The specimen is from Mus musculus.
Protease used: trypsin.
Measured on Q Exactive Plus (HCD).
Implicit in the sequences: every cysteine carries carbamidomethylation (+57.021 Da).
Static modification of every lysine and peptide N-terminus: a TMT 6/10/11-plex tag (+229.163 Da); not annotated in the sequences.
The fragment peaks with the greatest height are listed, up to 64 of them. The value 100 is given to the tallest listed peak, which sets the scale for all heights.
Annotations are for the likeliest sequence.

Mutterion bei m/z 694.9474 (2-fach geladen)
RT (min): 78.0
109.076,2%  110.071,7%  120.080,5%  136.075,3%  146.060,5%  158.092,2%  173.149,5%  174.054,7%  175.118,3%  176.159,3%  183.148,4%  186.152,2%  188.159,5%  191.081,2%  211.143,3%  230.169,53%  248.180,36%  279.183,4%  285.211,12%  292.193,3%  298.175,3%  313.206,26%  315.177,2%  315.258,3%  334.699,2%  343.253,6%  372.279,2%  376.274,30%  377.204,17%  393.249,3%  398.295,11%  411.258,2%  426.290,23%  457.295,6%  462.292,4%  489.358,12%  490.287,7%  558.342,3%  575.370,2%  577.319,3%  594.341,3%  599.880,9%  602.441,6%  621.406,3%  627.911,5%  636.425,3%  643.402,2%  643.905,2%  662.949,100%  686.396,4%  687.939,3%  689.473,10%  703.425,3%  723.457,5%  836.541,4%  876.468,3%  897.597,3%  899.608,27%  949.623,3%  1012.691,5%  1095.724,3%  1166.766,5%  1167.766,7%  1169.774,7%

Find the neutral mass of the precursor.
First m/z − 1.00728, then × 2: 1387.880 Da.

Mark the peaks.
{"376.274": "y1+ +K", "489.358": "y2+ +L", "602.441": "y3+ +L", "689.473": "y4+ +S", "899.608": "y6+ +PL", "1012.691": "y7+ +L", "377.204": "b1+ +M[+15.9949]", "490.287": "b2+ +L", "426.290": "b2-CH4SO+", "636.425": "b4-CH4SO+", "723.457": "b5-CH4SO+", "836.541": "b6-CH4SO+", "949.623": "b7-CH4SO+", "462.292": "a2+", "662.949": "precursor-CH4SO++", "298.175": "internal-PLS", "411.258": "internal-LPLS", "230.169": "cleaved tag"}

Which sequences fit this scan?
M[+15.9949]LPLSLLK
Estimated probability: 99%